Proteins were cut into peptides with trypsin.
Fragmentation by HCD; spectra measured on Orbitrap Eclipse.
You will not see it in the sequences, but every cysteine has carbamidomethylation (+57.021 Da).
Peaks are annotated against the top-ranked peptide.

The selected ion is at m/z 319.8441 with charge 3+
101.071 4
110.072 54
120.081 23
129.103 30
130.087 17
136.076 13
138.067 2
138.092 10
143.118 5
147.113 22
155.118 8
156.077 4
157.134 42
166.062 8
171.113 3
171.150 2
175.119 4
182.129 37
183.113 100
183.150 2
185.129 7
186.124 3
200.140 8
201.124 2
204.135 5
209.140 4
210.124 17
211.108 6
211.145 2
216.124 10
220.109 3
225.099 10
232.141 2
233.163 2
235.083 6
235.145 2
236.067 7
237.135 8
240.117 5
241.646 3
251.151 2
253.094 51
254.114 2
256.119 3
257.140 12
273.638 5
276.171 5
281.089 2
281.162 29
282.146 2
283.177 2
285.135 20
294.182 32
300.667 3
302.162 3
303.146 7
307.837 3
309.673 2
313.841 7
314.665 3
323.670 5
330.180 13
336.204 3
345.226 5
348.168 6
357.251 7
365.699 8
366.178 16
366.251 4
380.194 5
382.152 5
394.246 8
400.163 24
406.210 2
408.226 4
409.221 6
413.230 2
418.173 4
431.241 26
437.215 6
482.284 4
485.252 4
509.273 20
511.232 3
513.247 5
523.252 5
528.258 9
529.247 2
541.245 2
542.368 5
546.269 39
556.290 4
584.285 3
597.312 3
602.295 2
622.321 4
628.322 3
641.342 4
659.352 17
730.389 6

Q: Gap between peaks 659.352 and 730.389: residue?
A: The gap is 71.037, which matches alanine (A), residue mass 71.037.

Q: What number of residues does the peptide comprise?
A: It has 8 residues.

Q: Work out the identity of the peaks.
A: 147.113: y1+; 294.182: y2+; 431.241: y3+; 216.124: y3++; 546.269: y4+; 273.638: y4++; 659.352: y5+; 330.180: y5++; 730.389: y6+; 365.699: y6++; 406.210: b7++; 129.103: y1-H2O+; 130.087: y1-NH3+; 276.171: y2-H2O+; 413.230: y3-H2O+; 528.258: y4-H2O+; 529.247: y4-NH3+; 641.342: y5-H2O+; 210.124: b2-H2O+; 211.108: b2-NH3+; 281.162: b3-H2O+; 282.146: b3-NH3+; 394.246: b4-H2O+; 509.273: b5-H2O+; 323.670: b6-H2O++; 101.071: a1+; 200.140: a2+; 313.841: parent-H2O+++; 366.178: int LDH; 400.163: int DHF; 437.215: int ALDH; 513.247: int LDHF; 110.072: Imm-H; 120.081: Imm-F

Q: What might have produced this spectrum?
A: {"QVALDHFK": "near certain"}

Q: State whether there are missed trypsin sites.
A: None were missed.

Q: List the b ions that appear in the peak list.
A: b7.

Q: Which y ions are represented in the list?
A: y1, y2, y3, y4, y5 and y6.